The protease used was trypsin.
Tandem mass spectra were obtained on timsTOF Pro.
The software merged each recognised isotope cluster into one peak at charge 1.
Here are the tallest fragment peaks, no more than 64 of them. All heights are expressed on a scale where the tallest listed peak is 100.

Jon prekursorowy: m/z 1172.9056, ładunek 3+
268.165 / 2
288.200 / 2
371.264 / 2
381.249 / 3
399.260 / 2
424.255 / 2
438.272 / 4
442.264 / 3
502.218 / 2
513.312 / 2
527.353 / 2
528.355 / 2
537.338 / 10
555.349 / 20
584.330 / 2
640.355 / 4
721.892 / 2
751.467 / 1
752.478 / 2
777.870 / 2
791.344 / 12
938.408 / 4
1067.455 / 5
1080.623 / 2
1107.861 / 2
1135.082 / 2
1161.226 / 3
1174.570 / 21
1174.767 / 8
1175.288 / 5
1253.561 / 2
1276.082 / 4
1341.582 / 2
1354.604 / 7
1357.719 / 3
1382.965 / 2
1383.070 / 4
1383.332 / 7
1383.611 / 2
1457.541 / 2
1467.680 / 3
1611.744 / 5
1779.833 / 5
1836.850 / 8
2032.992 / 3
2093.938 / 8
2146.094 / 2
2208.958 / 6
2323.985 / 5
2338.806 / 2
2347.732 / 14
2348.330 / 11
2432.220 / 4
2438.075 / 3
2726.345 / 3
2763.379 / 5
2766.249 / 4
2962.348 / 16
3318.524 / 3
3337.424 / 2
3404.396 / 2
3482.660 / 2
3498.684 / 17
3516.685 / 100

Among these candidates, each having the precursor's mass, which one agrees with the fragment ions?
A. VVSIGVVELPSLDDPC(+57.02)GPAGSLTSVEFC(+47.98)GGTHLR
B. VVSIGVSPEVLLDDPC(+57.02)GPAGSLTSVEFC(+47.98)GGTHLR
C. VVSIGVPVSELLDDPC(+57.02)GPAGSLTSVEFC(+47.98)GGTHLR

VVSIGVPVSELLDDPC(+57.02)GPAGSLTSVEFC(+47.98)GGTHLR, choice C.

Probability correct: 0.90
Peaks accounted for: y2 = 288.200 | y6 = 640.355 | y7 = 791.344 | y8 = 938.408 | y9 = 1067.455 | y11 = 1253.561 | y12 = 1354.604 | y13 = 1467.680 | y14^2 = 777.870 | y15 = 1611.744 | y17 = 1779.833 | y18 = 1836.850 | y20 = 2093.938 | y21 = 2208.958 | y22 = 2323.985 | y26 = 2766.249 | y26^2 = 1383.611 | y28 = 2962.348 | y32 = 3318.524 | b4 = 399.260 | b6 = 555.349 | b8 = 751.467 | b11 = 1080.623 | b27 = 2726.345 | b3-H2O = 268.165 | b4-H2O = 381.249 | b5-H2O = 438.272 | b6-H2O = 537.338 | b25-H2O = 2432.220 | a4 = 371.264 | a6 = 527.353 | prec = 3516.685